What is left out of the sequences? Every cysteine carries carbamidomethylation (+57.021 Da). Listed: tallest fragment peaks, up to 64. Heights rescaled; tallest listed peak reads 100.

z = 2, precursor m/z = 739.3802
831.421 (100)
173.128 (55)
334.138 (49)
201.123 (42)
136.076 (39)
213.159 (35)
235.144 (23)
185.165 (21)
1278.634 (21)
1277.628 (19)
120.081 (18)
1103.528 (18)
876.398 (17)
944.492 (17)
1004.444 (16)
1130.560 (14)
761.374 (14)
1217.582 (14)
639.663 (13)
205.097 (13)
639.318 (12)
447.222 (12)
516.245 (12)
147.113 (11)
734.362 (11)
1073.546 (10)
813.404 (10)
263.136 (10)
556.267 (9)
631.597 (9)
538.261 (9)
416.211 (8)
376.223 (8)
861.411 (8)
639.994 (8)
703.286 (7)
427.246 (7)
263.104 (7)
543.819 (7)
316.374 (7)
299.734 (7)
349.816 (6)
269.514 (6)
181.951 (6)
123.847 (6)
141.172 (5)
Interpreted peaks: 120.081 = Imm-F, 147.113 = y1, 173.128 = a2, 201.123 = b2, 205.097 = FG internal, 334.138 = FGE internal, 416.211 = y9++, 447.222 = FGEL internal, 516.245 = b5-H2O, 639.318 = y13++, 734.362 = y8, 813.404 = b8-H2O, 831.421 = b8, 944.492 = y10, 1073.546 = y11, 1103.528 = b12, 1130.560 = y12, 1277.628 = y13, 1278.634 = y13 iso1
Top candidate: TVFGELPSGGGTVEK
ID confidence: very high, 99%
Mods: none
Chemical formula: C65H104N16O23
Calculated mass: 1476.7460 Da
Precursor mass error: -0.1 ppm
Share of listed intensity explained: 58%
Backbone bonds with an ion: 9 of 14
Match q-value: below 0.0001
Taxon: Mus musculus
Residues whose order the peaks leave open: T1-V2, G9-T12, V13-E14

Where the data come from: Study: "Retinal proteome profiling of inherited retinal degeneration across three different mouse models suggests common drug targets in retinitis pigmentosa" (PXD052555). Taxonomy: Mus musculus. The sample: material: retina; genotype: Pde6b rd10 homozygous; health: retinitis pigmentosa model; time: postnatal day 38; setting: dark rearing to postnatal day 28, then cyclic light rearing for 9 days; sex: male. The digest was prepared with trypsin. How were the spectra acquired? On Q Exactive, using HCD.